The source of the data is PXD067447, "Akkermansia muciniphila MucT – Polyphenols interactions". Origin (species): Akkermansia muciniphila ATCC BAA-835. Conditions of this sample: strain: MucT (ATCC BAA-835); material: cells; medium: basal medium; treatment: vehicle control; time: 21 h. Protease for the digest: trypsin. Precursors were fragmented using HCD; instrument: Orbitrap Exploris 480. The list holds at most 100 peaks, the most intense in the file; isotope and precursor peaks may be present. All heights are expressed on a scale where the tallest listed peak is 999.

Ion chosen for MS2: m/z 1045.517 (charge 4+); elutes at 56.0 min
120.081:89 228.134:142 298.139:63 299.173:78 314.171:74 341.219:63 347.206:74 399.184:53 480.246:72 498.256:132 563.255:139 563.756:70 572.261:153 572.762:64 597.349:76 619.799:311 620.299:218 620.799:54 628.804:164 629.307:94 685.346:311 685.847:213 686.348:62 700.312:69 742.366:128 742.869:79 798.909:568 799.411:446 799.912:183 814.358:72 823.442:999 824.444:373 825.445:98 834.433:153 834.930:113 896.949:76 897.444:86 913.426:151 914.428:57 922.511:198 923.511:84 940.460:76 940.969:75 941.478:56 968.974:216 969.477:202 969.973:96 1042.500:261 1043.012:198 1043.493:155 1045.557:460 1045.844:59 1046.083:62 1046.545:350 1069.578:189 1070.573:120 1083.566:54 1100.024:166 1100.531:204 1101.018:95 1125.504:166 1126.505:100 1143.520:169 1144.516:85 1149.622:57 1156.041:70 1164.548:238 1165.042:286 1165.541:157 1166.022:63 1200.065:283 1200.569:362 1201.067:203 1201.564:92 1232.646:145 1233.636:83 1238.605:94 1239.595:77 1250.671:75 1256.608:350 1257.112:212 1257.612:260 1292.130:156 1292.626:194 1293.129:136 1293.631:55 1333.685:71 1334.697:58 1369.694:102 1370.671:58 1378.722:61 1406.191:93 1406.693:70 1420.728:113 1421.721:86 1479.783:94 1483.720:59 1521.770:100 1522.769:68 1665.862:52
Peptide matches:
* PAETVSDNVETLINLALAEDFGSGDVTSTYFVPEHLTAR (confidence 99%)
PTMs: none | Calculated monoisotopic mass: 4178.0332 Da | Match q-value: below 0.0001 | Source protein: Probable nicotinate-nucleotide pyrophosphorylase [carboxylating] (Amuc_1263, B2URK3) | Organism: Akkermansia muciniphila | Neutral mass: 4178.039 Da | Order taken from the database: P1-E3, S6-D7, E10-T11, A16-L17, G24-V26, P33-E34, H35-L36, T37-R39
Marked peaks: 347.206 y3+ +TAR, 597.349 y5+ +HL, 299.173 y5++, 823.442 y7+ +PE, 922.511 y8+ +V, 1069.578 y9+ +F, 1232.646 y10+ +Y, 1333.685 y11+ +T, 1420.728 y12+ +S, 1521.770 y13+ +T, 896.949 y16++ +GDV, 940.460 y17++ +S, 968.974 y18++ +G, 1042.500 y19++ +F, 1100.024 y20++ +D, 1164.548 y21++ +E, 1200.065 y22++ +A, 1292.130 y24++ +AL, 298.139 b3+ +PAE, 399.184 b4+ +T, 498.256 b5+ +V, 700.312 b7+ +SD, 814.358 b8+ +N, 913.426 b9+ +V, 1143.520 b11+ +ET, 1256.608 b12+ +L, 1369.694 b13+ +I, 1483.720 b14+ +N, 480.246 b5-H2O+, 1125.504 b11-H2O+, 1238.605 b12-H2O+, 228.134 internal IN, 314.171 internal LAE, 341.219 internal LIN, 120.081 immonium F, 824.444 y7+ 13C, 825.445 y7+ 13C2, 897.444 y16++ 13C, 914.428 b9+ 13C, 923.511 y8+ 13C, 940.969 y17++ 13C, 941.478 y17++ 13C2, 969.477 y18++ 13C, 969.973 y18++ 13C2, 1070.573 y9+ 13C, 1100.531 y20++ 13C, 1126.505 b11-H2O+ 13C, 1144.516 b11+ 13C, 1165.042 y21++ 13C, 1165.541 y21++ 13C2, 1200.569 y22++ 13C, 1201.067 y22++ 13C2, 1201.564 y22++ 13C3, 1257.612 b12+ 13C, 1292.626 y24++ 13C, 1293.129 y24++ 13C2, 1293.631 y24++ 13C3, 1334.697 y11+ 13C, 1421.721 y12+ 13C, 1522.769 y13+ 13C